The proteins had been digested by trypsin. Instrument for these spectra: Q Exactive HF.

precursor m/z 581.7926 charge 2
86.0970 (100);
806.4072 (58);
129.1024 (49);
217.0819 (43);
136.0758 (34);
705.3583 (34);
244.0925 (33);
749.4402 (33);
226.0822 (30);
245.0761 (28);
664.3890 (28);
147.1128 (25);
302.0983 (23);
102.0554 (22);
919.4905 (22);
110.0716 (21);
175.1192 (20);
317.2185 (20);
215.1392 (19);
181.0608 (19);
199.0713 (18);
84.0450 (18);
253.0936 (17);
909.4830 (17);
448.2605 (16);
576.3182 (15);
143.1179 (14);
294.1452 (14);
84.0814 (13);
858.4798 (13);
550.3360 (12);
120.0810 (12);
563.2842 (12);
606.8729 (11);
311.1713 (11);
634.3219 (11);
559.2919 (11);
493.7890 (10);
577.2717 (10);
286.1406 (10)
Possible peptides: {"QDLTEQMGLK": 0.99}
Chemical formula: C48H83N13O18S | Share of listed intensity explained: 50% | Bond coverage: 7 of 9 | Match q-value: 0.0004
Ion assignments: imm. E-H2O 84.0450, imm. K-NH3 84.0814, imm. L/I 86.0970, imm. E 102.0554, y1-H2O 129.1024, y1 147.1128, b2-H2O 226.0822, b2 244.0925, y3 317.2185, y4 448.2605, y5-NH3 559.2919, y5 576.3182, y6 705.3583, y7 806.4072, y8 919.4905